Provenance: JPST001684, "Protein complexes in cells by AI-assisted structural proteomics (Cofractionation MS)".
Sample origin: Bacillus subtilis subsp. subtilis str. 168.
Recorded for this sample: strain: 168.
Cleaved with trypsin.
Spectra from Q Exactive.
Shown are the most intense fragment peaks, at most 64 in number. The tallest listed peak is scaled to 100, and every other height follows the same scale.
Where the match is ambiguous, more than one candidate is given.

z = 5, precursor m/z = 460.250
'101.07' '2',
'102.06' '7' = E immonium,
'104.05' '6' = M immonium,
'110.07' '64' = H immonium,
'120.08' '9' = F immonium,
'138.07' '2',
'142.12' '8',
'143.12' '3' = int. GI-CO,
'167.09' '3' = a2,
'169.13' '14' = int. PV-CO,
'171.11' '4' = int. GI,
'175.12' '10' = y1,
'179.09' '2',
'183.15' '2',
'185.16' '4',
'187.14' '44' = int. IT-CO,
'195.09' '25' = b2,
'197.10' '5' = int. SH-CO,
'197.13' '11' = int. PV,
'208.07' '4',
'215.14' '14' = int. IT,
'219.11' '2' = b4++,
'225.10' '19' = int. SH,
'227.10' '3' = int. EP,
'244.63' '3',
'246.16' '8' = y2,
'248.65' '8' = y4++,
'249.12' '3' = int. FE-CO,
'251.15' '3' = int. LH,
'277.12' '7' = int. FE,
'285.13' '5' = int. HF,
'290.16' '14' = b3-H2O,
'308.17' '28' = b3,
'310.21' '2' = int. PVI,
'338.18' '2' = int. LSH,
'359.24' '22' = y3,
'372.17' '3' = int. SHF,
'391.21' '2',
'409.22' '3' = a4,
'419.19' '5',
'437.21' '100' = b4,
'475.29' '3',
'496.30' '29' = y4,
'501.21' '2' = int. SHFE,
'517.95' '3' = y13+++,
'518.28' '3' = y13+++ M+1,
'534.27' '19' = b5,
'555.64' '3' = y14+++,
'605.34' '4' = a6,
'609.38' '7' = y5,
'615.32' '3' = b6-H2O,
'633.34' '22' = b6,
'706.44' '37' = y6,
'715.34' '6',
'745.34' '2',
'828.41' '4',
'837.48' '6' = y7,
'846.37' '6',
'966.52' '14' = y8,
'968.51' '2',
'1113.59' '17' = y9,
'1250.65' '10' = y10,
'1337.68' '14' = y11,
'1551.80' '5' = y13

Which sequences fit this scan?
* HGIEPVITLSHFEMPLHLAR (0.99)

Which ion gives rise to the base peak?
At m/z 437.21 the ion is b4, which denotes the first 4 residues (HGIE), charge 1+.